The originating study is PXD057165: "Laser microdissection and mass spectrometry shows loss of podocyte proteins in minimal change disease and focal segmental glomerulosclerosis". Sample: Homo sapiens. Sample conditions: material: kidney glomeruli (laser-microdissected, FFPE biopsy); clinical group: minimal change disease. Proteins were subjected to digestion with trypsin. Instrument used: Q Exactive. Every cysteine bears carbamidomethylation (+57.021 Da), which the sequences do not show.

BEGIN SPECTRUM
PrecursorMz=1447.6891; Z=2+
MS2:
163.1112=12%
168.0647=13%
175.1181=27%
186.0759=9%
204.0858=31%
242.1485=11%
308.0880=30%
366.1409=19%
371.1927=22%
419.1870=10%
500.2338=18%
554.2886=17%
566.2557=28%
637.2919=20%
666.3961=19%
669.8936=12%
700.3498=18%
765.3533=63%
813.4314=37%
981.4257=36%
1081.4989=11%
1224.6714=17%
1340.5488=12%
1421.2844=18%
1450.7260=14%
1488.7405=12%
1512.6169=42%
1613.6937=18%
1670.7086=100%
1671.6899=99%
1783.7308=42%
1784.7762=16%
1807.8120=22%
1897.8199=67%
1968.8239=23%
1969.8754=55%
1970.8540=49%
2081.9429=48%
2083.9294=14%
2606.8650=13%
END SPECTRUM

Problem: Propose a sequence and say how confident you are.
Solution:
1. LQELESLIANLGTGDEMVTDQAFEDR	98%

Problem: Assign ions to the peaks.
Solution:
1670.7086 → y15
1897.8199 → y17
765.3533 → y6
2081.9429 → y19
1512.6169 → y13
813.4314 → b7
981.4257 → y8
566.2557 → y4
175.1181 → y1
1968.8239 → y18
371.1927 → b3
637.2919 → y5
1613.6937 → y14
500.2338 → internal QELE
700.3498 → b6
1224.6714 → b11
242.1485 → b2
419.1870 → y3

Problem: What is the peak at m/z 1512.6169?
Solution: Identity of m/z 1512.6169: y13 - the last 13 residues (GDEMVTDQAFEDR), charge 1+.

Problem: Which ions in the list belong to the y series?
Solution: y1, y3, y4, y5, y6, y8, y13, y14, y15, y17, y18 and y19.